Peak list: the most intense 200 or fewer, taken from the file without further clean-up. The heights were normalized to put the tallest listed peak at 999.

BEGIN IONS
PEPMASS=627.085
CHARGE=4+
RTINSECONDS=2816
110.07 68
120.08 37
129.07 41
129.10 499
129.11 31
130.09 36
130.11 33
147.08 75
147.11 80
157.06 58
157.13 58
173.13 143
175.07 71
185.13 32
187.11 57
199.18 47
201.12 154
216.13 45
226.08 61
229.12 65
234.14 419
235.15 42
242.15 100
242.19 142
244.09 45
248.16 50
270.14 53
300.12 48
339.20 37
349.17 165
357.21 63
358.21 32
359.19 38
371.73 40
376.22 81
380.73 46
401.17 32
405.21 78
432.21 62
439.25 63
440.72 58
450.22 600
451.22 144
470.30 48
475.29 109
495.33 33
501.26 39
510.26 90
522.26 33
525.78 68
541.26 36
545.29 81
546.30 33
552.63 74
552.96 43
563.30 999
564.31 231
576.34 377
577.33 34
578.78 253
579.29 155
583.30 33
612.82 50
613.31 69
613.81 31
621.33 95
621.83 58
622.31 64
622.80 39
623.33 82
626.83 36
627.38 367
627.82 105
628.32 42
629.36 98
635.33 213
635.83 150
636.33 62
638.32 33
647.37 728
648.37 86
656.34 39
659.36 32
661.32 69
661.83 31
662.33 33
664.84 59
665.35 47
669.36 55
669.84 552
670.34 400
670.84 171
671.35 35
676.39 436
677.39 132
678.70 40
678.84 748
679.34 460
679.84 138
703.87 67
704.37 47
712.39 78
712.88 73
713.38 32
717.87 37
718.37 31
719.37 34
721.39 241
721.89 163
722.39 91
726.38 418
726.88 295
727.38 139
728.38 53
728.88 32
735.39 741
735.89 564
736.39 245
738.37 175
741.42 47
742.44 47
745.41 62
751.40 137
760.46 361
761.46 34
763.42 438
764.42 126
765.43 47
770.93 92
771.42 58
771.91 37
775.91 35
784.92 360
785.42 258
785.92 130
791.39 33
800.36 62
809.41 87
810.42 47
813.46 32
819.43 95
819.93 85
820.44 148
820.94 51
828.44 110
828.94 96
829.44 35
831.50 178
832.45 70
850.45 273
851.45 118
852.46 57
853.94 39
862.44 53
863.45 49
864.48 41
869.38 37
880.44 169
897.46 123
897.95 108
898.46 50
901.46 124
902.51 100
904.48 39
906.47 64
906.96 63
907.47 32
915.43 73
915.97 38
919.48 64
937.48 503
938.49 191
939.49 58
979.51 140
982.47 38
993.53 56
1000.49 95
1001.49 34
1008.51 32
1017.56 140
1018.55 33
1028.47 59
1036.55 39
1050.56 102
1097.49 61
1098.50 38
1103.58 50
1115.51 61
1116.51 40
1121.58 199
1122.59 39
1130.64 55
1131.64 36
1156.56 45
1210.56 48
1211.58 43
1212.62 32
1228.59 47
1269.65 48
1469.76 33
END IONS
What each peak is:
110.07 imm. H
129.10 y1-H2O
130.09 y1-NH3
130.11 y1-H2O 13C
147.08 internal-SS-CO
147.11 y1
157.06 internal-SS-H2O
173.13 internal-IS-CO
175.07 internal-SS
187.11 internal-VS
201.12 internal-IS
216.13 y2-H2O
229.12 internal-DL
234.14 y2
235.15 y2 13C
242.19 b2
339.20 b3-H2O
349.17 y3
357.21 b3
432.21 y4-H2O
450.22 y4
451.22 y4 13C
470.30 b4
545.29 y5-H2O
552.63 b15+++
552.96 b15+++ 13C
563.30 y5
564.31 y5 13C
578.78 b10++
579.29 b10++ 13C
635.33 b11++
635.83 b11++ 13C
636.33 b11++ 13C2
659.36 y6-NH3
669.84 b12-H2O++
670.34 b12-H2O++ 13C
670.84 b12-H2O++ 13C2
671.35 b12-H2O++ 13C3
676.39 y6
677.39 y6 13C
678.84 b12++
679.34 b12++ 13C
679.84 b12++ 13C2
726.38 b13-H2O++
726.88 b13-H2O++ 13C
727.38 b13-H2O++ 13C2
735.39 b13++
735.89 b13++ 13C
736.39 b13++ 13C2
745.41 y7-H2O
763.42 y7
764.42 y7 13C
765.43 y7 13C2
784.92 b14++
785.42 b14++ 13C
785.92 b14++ 13C2
819.43 b15-H2O++
819.93 b15-H2O++ 13C
828.44 b15++
828.94 b15++ 13C
829.44 b15++ 13C2
850.45 y8
851.45 y8 13C
852.46 y8 13C2
904.48 b8
906.47 b17-H2O++
919.48 y9-H2O
937.48 y9
938.49 y9 13C
939.49 y9 13C2
1036.55 y10
1156.56 b10
1269.65 b11
1469.76 b13
Candidate: LKDLGDVYHDISLVSSSLLTDSK
Probability correct: 99%
PTMs: none; Cleavages seen: 17 of 22; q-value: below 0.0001; From protein: Verru_Chthon cassette protein A (Amuc_0172, B2ULX2); Residues: 297-319; Order taken from the database: L1-K2, G5-Y8, H9-D10
Probable second peptide in the scan: AGLPDSPILDAAIATVQTK/3 at m/z 627.68, with b2 129.07, b3 242.15, y2 248.16, y3 376.22, y4 475.29, b6 541.26, y5 576.34, b7 638.32, y6 647.37, b8 751.40, y7 760.46, y8 831.50, b9 864.48, b10 979.51, y10 1017.56, b12 1121.58, y11 1130.64

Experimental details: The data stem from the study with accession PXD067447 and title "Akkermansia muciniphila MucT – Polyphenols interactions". Species: Akkermansia muciniphila ATCC BAA-835. Sample conditions: strain: MucT (ATCC BAA-835); material: cells; medium: basal medium; treatment: vehicle control; time: 12 h. Peptides were generated by digestion with trypsin. The fragmentation method was HCD, and the measurements were made on Orbitrap Exploris 480.